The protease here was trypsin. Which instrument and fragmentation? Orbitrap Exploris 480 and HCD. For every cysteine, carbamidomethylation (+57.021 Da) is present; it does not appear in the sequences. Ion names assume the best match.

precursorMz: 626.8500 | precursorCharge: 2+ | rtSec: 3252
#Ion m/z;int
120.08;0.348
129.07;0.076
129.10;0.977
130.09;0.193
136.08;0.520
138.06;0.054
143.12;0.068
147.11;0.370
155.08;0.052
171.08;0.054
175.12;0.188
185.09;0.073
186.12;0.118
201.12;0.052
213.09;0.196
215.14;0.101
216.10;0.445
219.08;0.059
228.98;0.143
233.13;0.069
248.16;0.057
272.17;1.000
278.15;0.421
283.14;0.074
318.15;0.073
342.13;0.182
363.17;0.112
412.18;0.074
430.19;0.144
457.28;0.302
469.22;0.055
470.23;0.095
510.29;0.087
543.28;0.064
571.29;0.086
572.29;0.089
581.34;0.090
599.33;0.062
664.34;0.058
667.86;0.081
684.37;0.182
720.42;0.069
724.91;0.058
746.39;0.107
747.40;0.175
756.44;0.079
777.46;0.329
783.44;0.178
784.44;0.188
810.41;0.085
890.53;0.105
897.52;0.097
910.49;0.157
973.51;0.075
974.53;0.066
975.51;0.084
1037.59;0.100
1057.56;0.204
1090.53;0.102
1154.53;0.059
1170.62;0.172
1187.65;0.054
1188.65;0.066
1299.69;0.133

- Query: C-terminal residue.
  Lysine, written K.

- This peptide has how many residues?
  Peptide length = 11 residues.

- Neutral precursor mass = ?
  1251.685 Da, obtained as 2 × (m/z − 1.00728).

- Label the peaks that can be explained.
  120.08 -> imm(F) | 129.10 -> y1-H2O | 130.09 -> y1-NH3 | 136.08 -> imm(Y) | 147.11 -> y1 | 216.10 -> b2 | 248.16 -> y2 | 363.17 -> b3 | 510.29 -> y4 | 720.42 -> y6 | 777.46 -> y7 | 890.53 -> y8 | 1037.59 -> y9

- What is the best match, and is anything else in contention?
  1. TNFLGPIYVTK (99%)